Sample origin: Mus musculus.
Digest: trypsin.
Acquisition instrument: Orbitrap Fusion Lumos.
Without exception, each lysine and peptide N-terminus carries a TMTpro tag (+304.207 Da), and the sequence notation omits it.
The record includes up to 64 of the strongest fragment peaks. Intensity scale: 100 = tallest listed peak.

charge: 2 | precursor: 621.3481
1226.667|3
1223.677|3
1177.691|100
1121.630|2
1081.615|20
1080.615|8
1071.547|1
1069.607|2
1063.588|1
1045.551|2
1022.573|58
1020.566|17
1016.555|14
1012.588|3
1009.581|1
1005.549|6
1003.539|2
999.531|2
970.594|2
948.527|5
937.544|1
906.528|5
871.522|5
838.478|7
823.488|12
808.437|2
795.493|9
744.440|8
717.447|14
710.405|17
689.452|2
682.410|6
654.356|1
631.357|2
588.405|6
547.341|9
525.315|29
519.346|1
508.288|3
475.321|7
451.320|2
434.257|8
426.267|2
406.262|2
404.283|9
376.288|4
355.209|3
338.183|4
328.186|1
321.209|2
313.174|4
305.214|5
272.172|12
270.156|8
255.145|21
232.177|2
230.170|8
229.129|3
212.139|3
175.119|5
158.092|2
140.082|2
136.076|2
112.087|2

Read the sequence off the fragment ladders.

The neutral mass is 1240.682 Da for the 2+ precursor at m/z 621.3481.

y ions read from the C-terminal end; the starting point is water plus a proton (19.018):
y1 175.119: +156.101 = R
y2 272.172: +97.053 = P
y(n) 808.437: +536.265 = an unresolved gap
Remainder from the last y ion to MH+: 433.25 = E with the terminal +304.21

The b series goes from the N-terminus, and its starting value is a proton (1.007):
b1 434.257: +433.250 = E with the terminal +304.21
b2 547.341: +113.084 = L/I
b3 710.405: +163.064 = Y
b4 823.488: +113.083 = L/I
MH+ less water exceeds the last b ion by 400.19, corresponding to an unresolved gap

The complement of y 272.172 lies 147.04 from b 823.488: M(+15.99)

It matches ELYIM(ox)PR, which is 1240.681 Da by calculation. The steps do not tell L from I, so the letters chosen there are not shown by the ladders.

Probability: 99%
Peak labels: 175.119 is y1 | 272.172 is y2 | 808.437 is y6 | 434.257 is b1 | 547.341 is b2 | 710.405 is b3 | 823.488 is b4 | 158.092 is y1-NH3 | 255.145 is y2-NH3 | 355.209 is y3-CH4SO | 631.357 is y5-CH4SO | 744.440 is y6-CH4SO | 906.528 is b5-CH4SO | 406.262 is a1 | 519.346 is a2 | 682.410 is a3 | 795.493 is a4 | 112.087 is immonium R-NH3 | 136.076 is immonium Y | 305.214 is cleaved tag